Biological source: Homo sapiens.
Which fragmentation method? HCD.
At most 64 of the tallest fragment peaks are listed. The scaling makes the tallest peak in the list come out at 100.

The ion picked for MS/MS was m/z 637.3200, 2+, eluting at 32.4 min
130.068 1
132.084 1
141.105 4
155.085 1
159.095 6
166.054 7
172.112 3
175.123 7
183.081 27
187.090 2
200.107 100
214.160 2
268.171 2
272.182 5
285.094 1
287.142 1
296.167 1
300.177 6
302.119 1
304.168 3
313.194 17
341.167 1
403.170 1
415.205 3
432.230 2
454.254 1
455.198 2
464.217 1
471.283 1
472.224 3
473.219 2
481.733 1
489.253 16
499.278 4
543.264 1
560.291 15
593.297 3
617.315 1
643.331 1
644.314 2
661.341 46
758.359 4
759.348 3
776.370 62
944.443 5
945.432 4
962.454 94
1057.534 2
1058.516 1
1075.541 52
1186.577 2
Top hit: [Acetyl]-RLWDTAGQER
Est. probability: 0.60
Also possible: something else (0.40)
Peaks accounted for: 472.22 (y4-17)